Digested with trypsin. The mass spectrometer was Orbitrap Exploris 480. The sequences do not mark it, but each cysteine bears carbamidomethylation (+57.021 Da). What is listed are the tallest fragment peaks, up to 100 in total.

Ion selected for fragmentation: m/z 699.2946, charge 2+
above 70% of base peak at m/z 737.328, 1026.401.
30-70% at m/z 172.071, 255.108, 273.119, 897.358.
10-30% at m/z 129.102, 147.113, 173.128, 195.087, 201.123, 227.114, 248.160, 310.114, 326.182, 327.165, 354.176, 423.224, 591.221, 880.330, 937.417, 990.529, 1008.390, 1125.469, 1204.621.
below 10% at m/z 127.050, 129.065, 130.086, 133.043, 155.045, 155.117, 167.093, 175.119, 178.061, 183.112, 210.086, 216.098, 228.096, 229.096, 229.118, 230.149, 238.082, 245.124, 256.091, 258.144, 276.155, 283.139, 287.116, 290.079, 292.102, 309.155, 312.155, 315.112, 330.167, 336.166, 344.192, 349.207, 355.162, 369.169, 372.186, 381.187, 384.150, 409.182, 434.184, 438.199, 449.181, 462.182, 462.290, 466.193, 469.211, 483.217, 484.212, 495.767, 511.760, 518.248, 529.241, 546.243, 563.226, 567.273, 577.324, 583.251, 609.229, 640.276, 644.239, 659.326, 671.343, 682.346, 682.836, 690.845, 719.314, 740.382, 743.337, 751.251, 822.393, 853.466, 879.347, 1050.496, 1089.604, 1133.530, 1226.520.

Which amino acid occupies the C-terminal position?
Lysine (K)

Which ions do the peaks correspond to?
- y1+, 147.113
- y2+, 276.155
- y3+, 423.224
- y4+, 583.251
- y5+, 640.276
- y6+, 737.328
- y6++, 369.169
- y7+, 897.358
- y7++, 449.181
- y8+, 1026.401
- y9+, 1125.469
- y10+, 1226.520
- b2+, 172.071
- b3+, 273.119
- b4+, 372.186
- y1-H2O+, 129.102
- y1-NH3+, 130.086
- y2-H2O+, 258.144
- y6-H2O+, 719.314
- y7-H2O+, 879.347
- y7-NH3+, 880.330
- y8-H2O+, 1008.390
- b2-NH3+, 155.045
- b3-H2O+, 255.108
- b3-NH3+, 256.091
- b4-H2O+, 354.176
- b4-NH3+, 355.162
- b5-H2O+, 483.217
- b6-NH3+, 644.239
- a3+, 245.124
- a4+, 344.192
- int TV-CO, 173.128
- int TV-H2O, 183.112
- int TV, 201.123
- int NT, 216.098
- int VE, 229.118
- int EC, 290.079
- int TVE-H2O, 312.155
- int CPG, 315.112
- int TVE, 330.167
- int PGCF, 462.182
- int PGCFE, 591.221
- imm C(cam), 133.043

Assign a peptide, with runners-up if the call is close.
GNTVECPGCFEK [high]

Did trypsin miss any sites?
Missed sites: 0.

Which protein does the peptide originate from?
Ig-like domain-containing protein (A0A8C4IS96), residues 341 to 352.

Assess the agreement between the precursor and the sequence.
Computed m/z 699.2948, giving -0.3 ppm error.